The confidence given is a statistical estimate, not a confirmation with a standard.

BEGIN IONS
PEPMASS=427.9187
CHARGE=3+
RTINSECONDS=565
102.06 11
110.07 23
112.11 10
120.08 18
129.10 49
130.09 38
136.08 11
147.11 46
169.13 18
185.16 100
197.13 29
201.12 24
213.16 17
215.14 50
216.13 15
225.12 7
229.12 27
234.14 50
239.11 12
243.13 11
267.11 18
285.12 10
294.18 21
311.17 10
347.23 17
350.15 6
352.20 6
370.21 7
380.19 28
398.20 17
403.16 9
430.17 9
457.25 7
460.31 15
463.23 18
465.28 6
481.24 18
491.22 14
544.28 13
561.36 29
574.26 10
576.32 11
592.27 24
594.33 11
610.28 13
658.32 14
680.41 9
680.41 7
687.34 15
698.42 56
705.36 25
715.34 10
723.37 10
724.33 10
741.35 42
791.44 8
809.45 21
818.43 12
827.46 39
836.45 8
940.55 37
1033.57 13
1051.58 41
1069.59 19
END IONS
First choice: LVELEHTLLSK
Match confidence: 99%
Elemental formula: C58H100N14O18
Calculated mass: 1280.7340 Da
Share of listed intensity explained: 67%
Backbone bonds with an ion: 9 of 10
Precursor neutral mass: 1280.734 Da
Residues the ladder does not order: L1-V2
Assignments:
E immonium: 102.06
H immonium: 110.07
y1-H2O: 129.10
y1-NH3: 130.09
y1: 147.11
a2: 185.16
int TL-H2O: 197.13
int LS: 201.12
b2: 213.16
int TL: 215.14
y2-H2O: 216.13
int EL-H2O: 225.12
int VE: 229.12
y2: 234.14
int HT: 239.11
int EL: 243.13
int EH: 267.11
y3: 347.23
int HTL: 352.20
int LEH: 380.19
y4: 460.31
int HTLL: 465.28
int LEHT: 481.24
y5: 561.36
y10-NH3²⁺: 576.32
y6-H2O: 680.41
y6: 698.42
y7-H2O: 809.45
y7: 827.46
y8: 940.55
y9-H2O: 1051.58
y9: 1069.59

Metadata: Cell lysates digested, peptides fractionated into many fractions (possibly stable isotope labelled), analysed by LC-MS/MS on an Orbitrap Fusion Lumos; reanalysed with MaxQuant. Proteins were subjected to digestion with trypsin. Spectra were acquired on Orbitrap Fusion Lumos.